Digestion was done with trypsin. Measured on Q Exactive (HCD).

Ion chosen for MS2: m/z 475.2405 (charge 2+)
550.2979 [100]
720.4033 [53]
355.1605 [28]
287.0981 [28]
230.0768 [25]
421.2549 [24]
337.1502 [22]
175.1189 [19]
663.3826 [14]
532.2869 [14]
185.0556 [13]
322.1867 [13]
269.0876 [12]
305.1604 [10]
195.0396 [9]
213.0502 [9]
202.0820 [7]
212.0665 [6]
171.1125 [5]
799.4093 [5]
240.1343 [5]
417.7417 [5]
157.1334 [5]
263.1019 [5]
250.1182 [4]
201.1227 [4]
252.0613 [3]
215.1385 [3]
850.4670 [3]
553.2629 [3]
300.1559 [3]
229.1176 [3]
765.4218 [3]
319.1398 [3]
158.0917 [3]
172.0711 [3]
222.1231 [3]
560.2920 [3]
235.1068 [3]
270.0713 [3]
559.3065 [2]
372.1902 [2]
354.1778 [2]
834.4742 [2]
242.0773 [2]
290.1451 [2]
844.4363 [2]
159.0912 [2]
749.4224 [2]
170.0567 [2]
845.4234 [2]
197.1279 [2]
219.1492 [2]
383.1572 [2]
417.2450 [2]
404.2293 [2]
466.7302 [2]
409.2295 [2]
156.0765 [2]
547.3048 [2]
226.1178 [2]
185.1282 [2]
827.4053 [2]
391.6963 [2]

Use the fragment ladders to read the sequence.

With a charge of 2+, the precursor at m/z 475.2405 amounts to 948.466 Da as a neutral molecule.

y ions read from the C-terminal end; the starting point is water plus a proton (19.018):
y1 175.1189: +156.1011 = R
y2 322.1867: +147.0678 = F
y3 421.2549: +99.0682 = V
y4 550.2979: +129.0430 = E
y5 663.3826: +113.0847 = L/I
y6 720.4033: +57.0207 = G
From the last y ion to the whole peptide (MH+): 229.07 = a gap that may be D + N (this step gives no order)

b-ion ladder, read starting at the N-terminus, from a single proton (1.007):
b2 230.0768: +229.0695 = a gap that may be D + N (this step gives no order)
b3 287.0981: +57.0213 = G

Putting the steps together: (229.0695 Da)GLEVFR. This is not a full sequence. Mass does not tell L from I, so L stands for either.

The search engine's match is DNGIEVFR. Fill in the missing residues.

DN accounts for the 229.0695 gap (calc. 229.070).
Whole peptide: calculated 948.466 Da, measured 948.466.

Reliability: secure, 99%
Marked peaks: 550.2979 (y4), 720.4033 (y6), 287.0981 (b3), 230.0768 (b2), 421.2549 (y3), 175.1189 (y1), 663.3826 (y5), 532.2869 (y4-18), 322.1867 (y2), 269.0876 (b3-18), 305.1604 (y2-17), 213.0502 (b2-17), 202.0820 (a2), 212.0665 (b2-18), 171.1125 (internal GI), 201.1227 (internal EV-28), 300.1559 (internal GIE), 229.1176 (internal EV), 158.0917 (y1-17), 172.0711 (internal NG), 270.0713 (b3-17), 383.1572 (b4-17), 404.2293 (y3-17), 466.7302 (prec-17(2+))